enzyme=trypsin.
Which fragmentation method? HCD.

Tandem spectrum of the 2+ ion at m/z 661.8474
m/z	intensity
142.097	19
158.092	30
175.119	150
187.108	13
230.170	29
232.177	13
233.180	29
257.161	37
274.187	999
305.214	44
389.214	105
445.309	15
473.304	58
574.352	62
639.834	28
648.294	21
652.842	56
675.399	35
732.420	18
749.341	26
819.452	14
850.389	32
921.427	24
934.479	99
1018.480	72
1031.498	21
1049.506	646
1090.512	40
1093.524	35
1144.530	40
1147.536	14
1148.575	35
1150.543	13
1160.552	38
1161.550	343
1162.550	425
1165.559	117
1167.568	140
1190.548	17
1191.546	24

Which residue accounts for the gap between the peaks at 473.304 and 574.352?
Difference 101.048, in line with threonine (T) (residue mass 101.048).

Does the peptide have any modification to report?
Yes. Modification entry: a TMTpro tag on the N-terminus.

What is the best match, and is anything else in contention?
(+304.21)-PATTGSDDVR - very high

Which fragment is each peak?
158.092 -> y1-NH3, 175.119 -> y1, 257.161 -> y2-NH3, 274.187 -> y2, 305.214 -> cleaved tag, 389.214 -> y3, 445.309 -> a2, 473.304 -> b2, 574.352 -> b3, 648.294 -> y6, 652.842 -> prec-H2O 2+, 675.399 -> b4, 732.420 -> b5, 749.341 -> y7, 819.452 -> b6, 850.389 -> y8, 921.427 -> y9, 934.479 -> b7, 1031.498 -> b8-H2O, 1049.506 -> b8, 1148.575 -> b9

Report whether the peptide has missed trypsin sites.
None were missed.

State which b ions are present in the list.
b2, b3, b4, b5, b6, b7, b8 and b9.